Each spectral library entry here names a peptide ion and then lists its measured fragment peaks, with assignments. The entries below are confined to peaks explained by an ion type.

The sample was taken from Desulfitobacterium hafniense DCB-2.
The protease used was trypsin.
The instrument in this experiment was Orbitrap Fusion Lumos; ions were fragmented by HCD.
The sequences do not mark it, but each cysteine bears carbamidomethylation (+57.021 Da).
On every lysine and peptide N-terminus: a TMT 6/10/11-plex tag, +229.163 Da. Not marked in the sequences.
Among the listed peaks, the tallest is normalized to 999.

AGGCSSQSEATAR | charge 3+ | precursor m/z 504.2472
```
101.072 (88) "Imm-Q"
133.044 (117) "Imm-C(cam)"
158.094 (78) "y1-NH3"
175.121 (278) "y1"
198.089 (85) "SQ-H2O internal"
216.100 (73) "SQ internal"
217.084 (95) "SE internal"
229.132 (109) "y2-NH3"
230.172 (140) "intact tag"
246.158 (99) "y2"
301.210 (109) "b1"
330.180 (65) "y3-NH3"
347.207 (174) "y3"
358.233 (204) "b2"
372.689 (64) "y7-H2O++"
387.260 (67) "a3"
415.255 (548) "b3"
418.245 (500) "y4"
529.278 (98) "y5-H2O"
547.290 (662) "y5"
575.287 (539) "b4"
616.311 (78) "y6-H2O"
634.322 (999) "y6"
644.309 (267) "b5-H2O"
662.320 (318) "b5"
721.357 (111) "a6"
731.342 (166) "b6-H2O"
744.370 (67) "y7-H2O"
745.355 (253) "y7-NH3"
749.352 (137) "b6"
762.381 (189) "y7"
849.415 (101) "y8"
```
Confidence in the match: 99%